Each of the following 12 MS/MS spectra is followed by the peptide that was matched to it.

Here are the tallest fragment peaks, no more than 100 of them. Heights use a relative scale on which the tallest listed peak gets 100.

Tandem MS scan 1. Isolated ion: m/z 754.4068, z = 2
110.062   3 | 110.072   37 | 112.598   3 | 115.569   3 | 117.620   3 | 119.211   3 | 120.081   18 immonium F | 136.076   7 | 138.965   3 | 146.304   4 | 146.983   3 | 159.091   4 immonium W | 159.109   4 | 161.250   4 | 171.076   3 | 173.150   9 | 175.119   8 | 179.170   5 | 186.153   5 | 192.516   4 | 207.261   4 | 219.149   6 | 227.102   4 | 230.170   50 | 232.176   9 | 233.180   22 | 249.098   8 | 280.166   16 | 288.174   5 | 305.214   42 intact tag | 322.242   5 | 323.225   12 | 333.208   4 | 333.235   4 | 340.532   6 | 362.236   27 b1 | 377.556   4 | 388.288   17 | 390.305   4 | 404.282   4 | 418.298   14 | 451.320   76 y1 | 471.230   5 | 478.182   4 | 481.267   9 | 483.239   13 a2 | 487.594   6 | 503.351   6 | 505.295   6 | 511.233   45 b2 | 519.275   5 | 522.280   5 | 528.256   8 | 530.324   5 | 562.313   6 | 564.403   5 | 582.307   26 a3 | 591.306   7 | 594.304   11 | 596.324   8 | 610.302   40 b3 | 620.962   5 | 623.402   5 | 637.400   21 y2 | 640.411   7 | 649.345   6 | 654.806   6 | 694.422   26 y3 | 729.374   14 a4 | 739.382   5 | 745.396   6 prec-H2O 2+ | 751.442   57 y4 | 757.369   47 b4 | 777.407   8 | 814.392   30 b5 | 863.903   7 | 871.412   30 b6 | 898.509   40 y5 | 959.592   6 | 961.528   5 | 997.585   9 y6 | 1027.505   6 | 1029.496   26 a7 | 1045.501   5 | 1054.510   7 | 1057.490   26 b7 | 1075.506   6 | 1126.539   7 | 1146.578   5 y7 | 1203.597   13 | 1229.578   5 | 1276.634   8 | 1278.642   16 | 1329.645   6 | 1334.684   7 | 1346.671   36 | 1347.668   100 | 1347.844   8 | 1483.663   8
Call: [+304.2071]-GC[+45.9877]VFGGWK[+304.2071] (high)
Source protein: All-trans-retinol dehydrogenase [NAD(+)] ADH7 (Adh7, Q64437) | Organism: Mus musculus

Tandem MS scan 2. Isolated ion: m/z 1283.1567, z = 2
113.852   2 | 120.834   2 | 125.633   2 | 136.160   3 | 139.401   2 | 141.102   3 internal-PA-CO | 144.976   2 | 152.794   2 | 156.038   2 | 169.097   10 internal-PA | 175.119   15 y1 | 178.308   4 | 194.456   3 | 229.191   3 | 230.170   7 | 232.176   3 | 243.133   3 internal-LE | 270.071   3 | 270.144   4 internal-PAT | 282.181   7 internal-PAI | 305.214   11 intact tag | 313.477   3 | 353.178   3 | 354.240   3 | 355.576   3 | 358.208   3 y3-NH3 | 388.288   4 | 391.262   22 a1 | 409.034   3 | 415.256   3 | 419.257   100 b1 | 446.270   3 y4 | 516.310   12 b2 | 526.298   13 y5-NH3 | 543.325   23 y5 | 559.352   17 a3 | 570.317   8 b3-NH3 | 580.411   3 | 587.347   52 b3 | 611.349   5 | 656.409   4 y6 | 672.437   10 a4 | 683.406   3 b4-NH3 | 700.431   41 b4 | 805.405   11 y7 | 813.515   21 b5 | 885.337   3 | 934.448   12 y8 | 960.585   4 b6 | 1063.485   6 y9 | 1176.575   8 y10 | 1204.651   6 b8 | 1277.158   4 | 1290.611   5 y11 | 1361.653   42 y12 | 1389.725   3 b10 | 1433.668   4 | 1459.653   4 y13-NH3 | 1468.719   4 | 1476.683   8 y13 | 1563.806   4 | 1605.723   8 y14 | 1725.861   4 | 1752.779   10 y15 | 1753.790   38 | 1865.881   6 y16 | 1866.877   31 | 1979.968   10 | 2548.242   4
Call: [+304.2071]-NPAIIFEDANLEEC[+45.9877]IPATVR (high)
Source protein: 2-aminomuconic semialdehyde dehydrogenase (Aldh8a1, Q8BH00) | Organism: Mus musculus

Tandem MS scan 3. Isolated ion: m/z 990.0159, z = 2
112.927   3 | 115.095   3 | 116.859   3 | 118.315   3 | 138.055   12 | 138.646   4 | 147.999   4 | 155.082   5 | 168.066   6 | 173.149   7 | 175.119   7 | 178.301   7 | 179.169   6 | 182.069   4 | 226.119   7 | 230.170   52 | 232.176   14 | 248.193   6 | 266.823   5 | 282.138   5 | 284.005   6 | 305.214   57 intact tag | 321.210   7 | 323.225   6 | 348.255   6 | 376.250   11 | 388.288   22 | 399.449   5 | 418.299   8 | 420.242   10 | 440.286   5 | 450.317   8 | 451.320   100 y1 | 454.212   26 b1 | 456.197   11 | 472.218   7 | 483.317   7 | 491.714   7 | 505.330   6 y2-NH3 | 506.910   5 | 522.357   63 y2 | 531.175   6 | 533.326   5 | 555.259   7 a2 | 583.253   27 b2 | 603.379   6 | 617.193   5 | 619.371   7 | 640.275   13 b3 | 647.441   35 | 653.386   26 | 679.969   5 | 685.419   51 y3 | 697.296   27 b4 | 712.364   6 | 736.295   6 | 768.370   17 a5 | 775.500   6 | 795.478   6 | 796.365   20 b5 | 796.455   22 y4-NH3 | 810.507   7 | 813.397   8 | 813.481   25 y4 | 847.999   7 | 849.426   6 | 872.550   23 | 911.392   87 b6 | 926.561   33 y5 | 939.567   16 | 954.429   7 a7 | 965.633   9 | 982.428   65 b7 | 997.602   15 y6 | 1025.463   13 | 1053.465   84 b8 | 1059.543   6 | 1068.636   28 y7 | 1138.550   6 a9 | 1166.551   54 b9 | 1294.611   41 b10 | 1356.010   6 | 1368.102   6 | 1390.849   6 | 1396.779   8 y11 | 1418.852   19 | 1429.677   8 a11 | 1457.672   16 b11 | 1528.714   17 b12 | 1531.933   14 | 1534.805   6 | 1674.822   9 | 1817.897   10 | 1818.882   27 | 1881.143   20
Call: [+304.2071]-C[+45.9877]EGGVDAALQYAK[+304.2071] (high)
Source protein: Rho GTPase-activating protein 45 (Arhgap45, Q3TBD2) | Organism: Mus musculus

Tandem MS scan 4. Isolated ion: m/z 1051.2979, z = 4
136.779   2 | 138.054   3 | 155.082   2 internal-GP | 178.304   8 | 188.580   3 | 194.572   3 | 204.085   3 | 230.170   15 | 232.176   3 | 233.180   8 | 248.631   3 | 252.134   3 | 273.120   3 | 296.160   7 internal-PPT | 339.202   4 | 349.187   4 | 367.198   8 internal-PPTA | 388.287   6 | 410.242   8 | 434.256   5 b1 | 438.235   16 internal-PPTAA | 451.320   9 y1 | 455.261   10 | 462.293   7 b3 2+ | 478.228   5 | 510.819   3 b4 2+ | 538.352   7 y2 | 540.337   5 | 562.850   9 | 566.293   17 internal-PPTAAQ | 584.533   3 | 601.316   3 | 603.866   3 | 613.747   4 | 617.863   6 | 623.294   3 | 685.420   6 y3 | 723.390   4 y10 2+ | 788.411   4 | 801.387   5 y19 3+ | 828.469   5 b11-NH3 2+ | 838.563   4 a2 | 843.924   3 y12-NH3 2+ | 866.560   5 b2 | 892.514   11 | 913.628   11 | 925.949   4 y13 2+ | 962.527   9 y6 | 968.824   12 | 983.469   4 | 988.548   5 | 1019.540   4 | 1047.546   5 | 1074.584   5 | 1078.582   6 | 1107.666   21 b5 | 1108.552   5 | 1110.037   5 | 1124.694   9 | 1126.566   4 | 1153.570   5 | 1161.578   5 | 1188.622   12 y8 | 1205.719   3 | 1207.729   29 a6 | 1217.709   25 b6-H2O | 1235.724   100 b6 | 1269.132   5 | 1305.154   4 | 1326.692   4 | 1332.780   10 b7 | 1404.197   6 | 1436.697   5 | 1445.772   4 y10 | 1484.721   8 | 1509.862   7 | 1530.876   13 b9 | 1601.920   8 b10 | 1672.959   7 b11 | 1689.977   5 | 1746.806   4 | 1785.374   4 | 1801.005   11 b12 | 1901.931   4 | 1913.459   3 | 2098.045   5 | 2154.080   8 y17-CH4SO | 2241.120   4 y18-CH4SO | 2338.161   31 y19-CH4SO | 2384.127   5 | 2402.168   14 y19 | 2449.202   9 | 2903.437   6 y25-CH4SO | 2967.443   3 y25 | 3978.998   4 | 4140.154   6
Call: [TMTpro]-EK[TMTpro]GPSQPPTAAQPSGPVNM[Oxidation]EETRPEGGYFSK[TMTpro] (very high)
Elemental formula: C165[13C]21H292N42[15N]6O59S | Share of listed intensity explained: 58% | Source protein: PALM2-AKAP2 fusion protein (Pakap, O54931) | Organism: Mus musculus

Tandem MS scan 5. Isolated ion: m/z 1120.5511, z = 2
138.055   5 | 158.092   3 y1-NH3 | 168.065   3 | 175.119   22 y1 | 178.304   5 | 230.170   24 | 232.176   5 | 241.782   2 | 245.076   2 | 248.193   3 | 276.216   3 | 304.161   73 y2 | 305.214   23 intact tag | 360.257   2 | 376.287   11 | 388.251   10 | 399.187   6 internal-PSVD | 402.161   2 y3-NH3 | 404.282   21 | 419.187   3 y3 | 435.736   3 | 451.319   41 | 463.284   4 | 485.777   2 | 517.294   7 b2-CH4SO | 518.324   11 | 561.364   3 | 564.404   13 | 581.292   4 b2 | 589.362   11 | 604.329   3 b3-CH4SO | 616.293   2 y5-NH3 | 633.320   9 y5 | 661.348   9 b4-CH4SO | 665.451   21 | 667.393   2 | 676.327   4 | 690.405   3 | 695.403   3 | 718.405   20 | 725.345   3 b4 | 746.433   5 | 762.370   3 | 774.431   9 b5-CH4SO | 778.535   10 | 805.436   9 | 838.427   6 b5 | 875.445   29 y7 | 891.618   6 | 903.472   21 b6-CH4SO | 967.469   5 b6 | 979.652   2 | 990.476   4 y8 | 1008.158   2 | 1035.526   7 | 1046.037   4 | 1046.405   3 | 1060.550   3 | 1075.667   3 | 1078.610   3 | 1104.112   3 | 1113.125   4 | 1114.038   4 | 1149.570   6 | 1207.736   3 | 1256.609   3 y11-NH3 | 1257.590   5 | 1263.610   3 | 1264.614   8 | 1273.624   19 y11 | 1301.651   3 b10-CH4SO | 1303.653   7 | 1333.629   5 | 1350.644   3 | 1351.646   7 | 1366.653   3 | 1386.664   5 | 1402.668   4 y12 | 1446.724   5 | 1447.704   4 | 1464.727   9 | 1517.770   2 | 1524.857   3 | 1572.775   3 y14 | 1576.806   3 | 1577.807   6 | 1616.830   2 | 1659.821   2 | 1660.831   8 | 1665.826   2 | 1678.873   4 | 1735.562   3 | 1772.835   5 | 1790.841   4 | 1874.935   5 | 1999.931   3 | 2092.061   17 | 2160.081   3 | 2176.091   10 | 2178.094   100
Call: [TMTpro]-M[Oxidation]ESGIEPSVDLETLDER (very high)
Elemental formula: C87[13C]7H155N21[15N]2O37S | Share of listed intensity explained: 33% | Source protein: Glucose-induced degradation protein 8 homolog (Gid8, Q9D7M1) | Organism: Mus musculus

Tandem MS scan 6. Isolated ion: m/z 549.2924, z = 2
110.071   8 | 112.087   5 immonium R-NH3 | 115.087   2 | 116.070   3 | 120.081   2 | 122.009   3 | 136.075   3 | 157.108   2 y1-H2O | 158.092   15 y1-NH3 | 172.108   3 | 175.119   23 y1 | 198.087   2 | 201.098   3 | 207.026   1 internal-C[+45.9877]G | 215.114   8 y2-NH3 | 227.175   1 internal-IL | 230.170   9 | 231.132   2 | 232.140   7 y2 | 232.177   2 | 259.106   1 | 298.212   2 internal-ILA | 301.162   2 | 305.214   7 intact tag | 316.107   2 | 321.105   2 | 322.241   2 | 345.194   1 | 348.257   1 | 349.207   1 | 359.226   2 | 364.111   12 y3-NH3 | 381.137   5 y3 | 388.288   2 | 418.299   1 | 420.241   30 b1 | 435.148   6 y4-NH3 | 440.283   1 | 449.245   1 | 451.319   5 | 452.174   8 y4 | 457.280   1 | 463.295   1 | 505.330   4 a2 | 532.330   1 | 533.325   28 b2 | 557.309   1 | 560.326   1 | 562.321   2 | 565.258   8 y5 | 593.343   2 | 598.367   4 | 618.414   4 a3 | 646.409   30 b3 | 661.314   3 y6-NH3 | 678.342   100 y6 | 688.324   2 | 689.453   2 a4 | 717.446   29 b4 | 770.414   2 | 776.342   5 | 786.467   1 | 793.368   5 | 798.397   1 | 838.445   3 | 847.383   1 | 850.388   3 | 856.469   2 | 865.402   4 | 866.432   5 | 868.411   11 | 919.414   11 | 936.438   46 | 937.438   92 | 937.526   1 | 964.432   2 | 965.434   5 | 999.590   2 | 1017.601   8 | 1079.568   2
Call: [+304.2071]-DILAC[+45.9877]GR (high)
Source protein: Tight junction protein 2 (Tjp2, Q9Z0U1) | Organism: Mus musculus

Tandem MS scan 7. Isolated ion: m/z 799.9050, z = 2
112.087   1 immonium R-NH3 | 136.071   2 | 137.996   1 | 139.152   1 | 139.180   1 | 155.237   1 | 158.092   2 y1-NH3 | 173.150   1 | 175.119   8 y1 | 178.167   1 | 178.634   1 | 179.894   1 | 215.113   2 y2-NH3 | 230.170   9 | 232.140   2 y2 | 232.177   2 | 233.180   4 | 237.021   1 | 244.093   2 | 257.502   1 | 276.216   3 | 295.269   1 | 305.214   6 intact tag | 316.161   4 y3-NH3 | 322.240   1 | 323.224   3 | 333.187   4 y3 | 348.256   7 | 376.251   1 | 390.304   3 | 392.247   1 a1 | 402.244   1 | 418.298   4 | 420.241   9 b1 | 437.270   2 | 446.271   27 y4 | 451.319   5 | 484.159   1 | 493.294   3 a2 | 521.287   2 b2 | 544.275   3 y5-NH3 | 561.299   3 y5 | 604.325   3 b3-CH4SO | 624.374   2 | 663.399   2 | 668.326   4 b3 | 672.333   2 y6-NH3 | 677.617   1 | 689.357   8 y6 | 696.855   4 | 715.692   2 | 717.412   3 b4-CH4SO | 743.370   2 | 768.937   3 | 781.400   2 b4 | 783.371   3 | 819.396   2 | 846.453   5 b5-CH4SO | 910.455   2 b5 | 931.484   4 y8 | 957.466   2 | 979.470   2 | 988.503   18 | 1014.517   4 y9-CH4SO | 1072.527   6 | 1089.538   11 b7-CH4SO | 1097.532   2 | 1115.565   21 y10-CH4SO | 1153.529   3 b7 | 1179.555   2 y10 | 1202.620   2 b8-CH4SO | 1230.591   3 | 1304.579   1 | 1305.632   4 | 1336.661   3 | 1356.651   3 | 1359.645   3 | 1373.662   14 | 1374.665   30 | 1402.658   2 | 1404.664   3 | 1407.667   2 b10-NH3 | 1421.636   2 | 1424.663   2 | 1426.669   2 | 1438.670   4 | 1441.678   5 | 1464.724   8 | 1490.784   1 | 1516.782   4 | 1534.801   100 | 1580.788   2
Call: [TMTpro]-DTM[Oxidation]LEQDITGR (very high)
Elemental formula: C59[13C]7H112N16[15N]2O25S | Share of listed intensity explained: 33% | Source protein: Dystonin (Dst, Q91ZU6) | Organism: Mus musculus

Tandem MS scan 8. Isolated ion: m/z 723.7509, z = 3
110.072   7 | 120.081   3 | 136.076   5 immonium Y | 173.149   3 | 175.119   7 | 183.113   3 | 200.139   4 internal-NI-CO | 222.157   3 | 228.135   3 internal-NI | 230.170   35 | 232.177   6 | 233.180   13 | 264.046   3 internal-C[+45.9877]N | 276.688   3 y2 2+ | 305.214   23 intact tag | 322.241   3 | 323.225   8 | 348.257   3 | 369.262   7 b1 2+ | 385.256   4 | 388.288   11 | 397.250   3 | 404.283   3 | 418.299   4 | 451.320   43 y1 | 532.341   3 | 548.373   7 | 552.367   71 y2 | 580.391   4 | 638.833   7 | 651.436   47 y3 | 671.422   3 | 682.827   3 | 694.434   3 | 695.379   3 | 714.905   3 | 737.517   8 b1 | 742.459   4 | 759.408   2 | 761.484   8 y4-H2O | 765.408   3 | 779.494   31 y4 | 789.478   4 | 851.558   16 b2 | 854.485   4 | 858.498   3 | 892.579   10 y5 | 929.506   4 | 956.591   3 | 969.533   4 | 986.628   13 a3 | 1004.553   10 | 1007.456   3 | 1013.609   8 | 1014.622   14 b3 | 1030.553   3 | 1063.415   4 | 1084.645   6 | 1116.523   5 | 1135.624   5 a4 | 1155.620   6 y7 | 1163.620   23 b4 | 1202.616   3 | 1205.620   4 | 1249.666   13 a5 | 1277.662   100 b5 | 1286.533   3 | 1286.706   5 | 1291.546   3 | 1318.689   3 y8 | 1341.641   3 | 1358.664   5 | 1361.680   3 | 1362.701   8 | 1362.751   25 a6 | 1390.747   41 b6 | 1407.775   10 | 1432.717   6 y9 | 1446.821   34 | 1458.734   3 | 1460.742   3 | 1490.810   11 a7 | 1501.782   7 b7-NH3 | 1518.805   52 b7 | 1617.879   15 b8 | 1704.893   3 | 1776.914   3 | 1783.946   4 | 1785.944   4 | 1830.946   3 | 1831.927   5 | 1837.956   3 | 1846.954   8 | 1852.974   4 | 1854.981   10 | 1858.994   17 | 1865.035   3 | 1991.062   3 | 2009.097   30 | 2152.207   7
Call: [+304.2071]-K[+304.2071]NYC[+45.9877]NIQVTK[+304.2071] (high)
Source protein: Coatomer subunit delta (Arcn1, Q5XJY5) | Organism: Mus musculus

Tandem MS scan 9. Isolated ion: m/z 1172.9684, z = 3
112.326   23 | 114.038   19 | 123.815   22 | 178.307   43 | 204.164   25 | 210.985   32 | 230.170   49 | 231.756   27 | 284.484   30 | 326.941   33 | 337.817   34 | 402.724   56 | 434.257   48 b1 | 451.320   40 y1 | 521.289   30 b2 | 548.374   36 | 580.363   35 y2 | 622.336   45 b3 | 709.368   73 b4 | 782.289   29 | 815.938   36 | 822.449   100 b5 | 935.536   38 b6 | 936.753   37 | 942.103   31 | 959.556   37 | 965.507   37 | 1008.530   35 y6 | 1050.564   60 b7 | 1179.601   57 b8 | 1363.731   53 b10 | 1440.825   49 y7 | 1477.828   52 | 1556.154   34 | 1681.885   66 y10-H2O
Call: [TMTpro]-ESTSLLDELALINNGSDK[TMTpro]GNEQEK[TMTpro] (very high)
Elemental formula: C131[13C]21H253N33[15N]6O54 | Share of listed intensity explained: 50% | Source protein: SEC14 domain and spectrin repeat-containing protein 1 (Sestd1, Q80UK0) | Organism: Mus musculus

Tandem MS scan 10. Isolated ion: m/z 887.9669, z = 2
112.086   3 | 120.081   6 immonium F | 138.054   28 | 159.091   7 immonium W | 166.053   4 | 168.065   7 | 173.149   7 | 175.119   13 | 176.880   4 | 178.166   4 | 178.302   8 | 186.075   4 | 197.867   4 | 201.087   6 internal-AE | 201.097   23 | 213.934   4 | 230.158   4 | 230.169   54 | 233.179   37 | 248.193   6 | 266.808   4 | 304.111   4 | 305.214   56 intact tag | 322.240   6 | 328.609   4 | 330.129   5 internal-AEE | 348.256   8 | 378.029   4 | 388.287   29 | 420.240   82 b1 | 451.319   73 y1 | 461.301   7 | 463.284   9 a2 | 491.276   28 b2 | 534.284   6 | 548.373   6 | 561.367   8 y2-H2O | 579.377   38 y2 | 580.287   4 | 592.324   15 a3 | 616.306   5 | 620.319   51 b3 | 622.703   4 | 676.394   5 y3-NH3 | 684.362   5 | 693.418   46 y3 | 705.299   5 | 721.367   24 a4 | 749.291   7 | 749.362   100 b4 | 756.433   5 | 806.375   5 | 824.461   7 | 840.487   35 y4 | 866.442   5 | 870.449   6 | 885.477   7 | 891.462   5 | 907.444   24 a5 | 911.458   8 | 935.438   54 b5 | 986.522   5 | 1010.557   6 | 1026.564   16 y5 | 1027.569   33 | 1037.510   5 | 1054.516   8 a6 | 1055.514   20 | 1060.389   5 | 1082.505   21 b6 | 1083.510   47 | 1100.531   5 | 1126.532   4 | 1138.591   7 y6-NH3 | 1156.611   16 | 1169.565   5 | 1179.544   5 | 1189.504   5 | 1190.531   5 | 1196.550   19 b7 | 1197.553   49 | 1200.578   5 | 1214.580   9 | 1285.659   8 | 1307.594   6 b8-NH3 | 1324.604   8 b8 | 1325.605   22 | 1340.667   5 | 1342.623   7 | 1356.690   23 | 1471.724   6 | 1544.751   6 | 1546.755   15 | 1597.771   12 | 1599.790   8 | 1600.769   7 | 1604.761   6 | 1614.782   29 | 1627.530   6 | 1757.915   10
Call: [TMTpro]-DAEEWFNQK[TMTpro] (very high)
Elemental formula: C68[13C]14H121N15[15N]4O24 | Share of listed intensity explained: 49% | Source protein: Keratin, type I cytoskeletal 10 (Krt10, P02535) | Organism: Mus musculus

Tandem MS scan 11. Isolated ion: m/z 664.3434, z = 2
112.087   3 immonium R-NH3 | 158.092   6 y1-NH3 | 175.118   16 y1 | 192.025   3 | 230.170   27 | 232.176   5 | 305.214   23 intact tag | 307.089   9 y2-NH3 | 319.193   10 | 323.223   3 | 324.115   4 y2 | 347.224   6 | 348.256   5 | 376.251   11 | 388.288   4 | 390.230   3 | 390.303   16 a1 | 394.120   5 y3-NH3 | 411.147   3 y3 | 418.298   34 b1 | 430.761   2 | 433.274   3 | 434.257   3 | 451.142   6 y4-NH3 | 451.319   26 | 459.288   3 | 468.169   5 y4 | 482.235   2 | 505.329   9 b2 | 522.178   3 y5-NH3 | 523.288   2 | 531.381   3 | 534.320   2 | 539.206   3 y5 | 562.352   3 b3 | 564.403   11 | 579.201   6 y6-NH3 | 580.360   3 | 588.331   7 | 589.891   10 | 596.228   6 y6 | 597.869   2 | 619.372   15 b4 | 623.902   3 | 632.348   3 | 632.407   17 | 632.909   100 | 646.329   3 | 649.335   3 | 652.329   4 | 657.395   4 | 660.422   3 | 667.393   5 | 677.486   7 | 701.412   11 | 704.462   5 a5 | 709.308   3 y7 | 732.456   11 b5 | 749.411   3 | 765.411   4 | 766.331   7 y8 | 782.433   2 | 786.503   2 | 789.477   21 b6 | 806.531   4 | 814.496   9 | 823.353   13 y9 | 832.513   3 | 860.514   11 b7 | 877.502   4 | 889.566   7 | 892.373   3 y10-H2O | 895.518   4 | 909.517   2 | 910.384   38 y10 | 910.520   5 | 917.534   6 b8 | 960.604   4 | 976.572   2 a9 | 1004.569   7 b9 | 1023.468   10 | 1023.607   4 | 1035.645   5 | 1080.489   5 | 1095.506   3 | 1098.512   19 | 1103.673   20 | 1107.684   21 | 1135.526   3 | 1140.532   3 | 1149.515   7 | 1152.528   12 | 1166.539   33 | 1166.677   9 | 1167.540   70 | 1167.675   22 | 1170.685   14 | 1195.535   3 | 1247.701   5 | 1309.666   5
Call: [+304.2071]-LSGGLGAGSC[+45.9877]R (high)
Source protein: Keratin, type I cytoskeletal 17 (KRT17, Q04695) | Organism: Homo sapiens

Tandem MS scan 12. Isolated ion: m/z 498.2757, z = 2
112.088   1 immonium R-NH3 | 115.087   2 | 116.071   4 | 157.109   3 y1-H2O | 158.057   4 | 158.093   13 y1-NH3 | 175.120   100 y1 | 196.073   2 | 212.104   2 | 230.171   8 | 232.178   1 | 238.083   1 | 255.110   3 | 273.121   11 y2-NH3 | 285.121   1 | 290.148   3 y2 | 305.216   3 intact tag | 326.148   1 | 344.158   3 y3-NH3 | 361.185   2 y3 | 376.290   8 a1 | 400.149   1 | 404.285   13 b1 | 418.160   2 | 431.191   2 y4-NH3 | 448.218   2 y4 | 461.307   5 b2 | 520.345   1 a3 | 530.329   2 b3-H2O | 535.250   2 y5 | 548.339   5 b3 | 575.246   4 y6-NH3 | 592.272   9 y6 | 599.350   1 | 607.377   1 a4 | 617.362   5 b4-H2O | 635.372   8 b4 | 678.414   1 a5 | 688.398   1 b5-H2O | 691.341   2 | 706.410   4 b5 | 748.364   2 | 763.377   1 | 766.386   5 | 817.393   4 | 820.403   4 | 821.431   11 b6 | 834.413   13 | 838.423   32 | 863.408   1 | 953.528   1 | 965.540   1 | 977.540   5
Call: [TMTpro]-VGSSADR (very high)
Elemental formula: C34[13C]7H71N11[15N]2O15 | Share of listed intensity explained: 68%

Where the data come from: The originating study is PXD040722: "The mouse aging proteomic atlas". This sample is of Mus musculus origin. The digest was prepared with trypsin. The experiment used Orbitrap Fusion Lumos as its mass spectrometer.